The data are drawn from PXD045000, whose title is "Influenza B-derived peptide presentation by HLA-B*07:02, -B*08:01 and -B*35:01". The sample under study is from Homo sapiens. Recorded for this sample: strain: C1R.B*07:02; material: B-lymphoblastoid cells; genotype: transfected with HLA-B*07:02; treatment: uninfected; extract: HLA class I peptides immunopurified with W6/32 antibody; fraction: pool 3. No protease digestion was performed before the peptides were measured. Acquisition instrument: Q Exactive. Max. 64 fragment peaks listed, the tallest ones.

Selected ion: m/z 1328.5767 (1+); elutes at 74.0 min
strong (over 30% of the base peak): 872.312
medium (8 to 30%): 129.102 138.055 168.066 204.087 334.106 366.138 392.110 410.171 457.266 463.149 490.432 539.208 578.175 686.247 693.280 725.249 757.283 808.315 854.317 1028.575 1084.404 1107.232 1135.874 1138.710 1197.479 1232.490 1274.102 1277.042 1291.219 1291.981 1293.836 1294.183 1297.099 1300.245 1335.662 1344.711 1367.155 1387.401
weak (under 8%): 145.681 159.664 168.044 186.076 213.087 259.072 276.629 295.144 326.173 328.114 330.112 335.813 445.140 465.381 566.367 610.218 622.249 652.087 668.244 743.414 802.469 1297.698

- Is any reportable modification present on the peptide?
  The answer is yes: oxidation on M5.

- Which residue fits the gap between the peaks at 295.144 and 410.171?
  That is a gap of 115.027, so it matches aspartate (D) (residue mass 115.027).

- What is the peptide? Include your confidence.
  {"FFDEM(ox)ADPDLL": "very strong, 99%"}

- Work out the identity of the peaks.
  295.144 b2 | 326.173 int PDL | 328.114 int DPD | 334.106 int M(ox)AD | 392.110 int DEM(ox) | 410.171 b3 | 457.266 y4 | 463.149 int DEM(ox)A | 539.208 b4 | 622.249 b5-CH4SO | 668.244 b5-H2O | 686.247 b5 | 757.283 b6 | 808.315 b7-CH4SO | 872.312 b7 | 1084.404 b9 | 1197.479 b10

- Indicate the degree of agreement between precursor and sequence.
  Theory gives m/z 1328.5715; the error is then +3.9 ppm.

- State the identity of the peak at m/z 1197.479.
  At m/z 1197.479: b10, corresponding to the first 10 residues (FFDEMADPDL), charge 1+.

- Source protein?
  V-type proton ATPase 116 kDa subunit a 1 (ATP6V0A1, Q93050), residues 138 to 148.

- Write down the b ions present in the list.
  b2, b3, b4, b5, b6, b7, b9 and b10.